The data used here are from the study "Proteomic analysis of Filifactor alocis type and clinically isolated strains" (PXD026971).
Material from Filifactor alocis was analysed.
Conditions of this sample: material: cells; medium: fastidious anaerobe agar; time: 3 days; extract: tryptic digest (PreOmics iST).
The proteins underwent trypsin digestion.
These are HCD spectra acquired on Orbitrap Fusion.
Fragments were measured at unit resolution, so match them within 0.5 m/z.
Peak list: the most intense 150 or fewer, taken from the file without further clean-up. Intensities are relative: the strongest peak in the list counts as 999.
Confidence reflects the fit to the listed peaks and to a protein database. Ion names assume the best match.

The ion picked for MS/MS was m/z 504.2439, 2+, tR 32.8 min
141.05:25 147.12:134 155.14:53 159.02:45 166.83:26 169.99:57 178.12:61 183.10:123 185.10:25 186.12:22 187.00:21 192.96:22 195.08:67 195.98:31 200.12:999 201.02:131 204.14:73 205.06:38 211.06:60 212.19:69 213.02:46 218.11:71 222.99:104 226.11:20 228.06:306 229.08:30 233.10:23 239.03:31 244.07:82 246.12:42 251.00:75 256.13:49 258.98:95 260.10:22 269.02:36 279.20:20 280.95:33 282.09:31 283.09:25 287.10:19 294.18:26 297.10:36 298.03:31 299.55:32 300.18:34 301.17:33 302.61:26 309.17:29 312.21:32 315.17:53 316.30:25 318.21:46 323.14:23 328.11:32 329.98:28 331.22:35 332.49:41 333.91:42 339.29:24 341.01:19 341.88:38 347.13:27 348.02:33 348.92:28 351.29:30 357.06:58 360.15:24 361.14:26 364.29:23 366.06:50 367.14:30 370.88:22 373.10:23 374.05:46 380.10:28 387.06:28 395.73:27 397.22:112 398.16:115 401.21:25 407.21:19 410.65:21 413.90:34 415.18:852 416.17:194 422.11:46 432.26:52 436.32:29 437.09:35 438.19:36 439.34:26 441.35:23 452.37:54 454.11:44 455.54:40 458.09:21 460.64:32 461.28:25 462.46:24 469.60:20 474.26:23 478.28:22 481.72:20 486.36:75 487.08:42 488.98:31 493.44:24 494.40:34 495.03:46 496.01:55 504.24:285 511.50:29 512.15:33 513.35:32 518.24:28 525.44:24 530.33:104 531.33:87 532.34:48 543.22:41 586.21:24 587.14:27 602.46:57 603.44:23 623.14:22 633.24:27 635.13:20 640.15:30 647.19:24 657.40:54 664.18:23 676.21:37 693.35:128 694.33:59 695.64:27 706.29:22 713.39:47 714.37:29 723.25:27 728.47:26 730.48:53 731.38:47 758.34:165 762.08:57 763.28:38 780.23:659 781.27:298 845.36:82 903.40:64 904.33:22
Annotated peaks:
ion	m/z
y_1 +K	147.12
y_2 +G	204.14
y_3 +N	318.21
y_4 +P	415.18
y_5 +D	530.33
y_6 +Y	693.35
y_7 +S	780.23
b_2 +NL	228.06
b_3 +S	315.17
b_4 +Y	478.28
y_4-H2O	397.22
y_4-NH3	398.16
a_2	200.12
a_3	287.10
y_4 iso1	416.17
y_6 iso1	694.33
y_7 iso1	781.27
Putative IDs:
#1 NLSYDPNGK (very high)
Chemical formula: C43H66N12O16
Calculated mass: 1006.4720 Da
Precursor error: +1.3 ppm
Explained intensity: 43%
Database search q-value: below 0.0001
Protein match: ABC transporter, solute-binding protein (HMPREF0389_00717, D6GPU4)
Organism: Filifactor alocis
Neutral mass: 1006.473 Da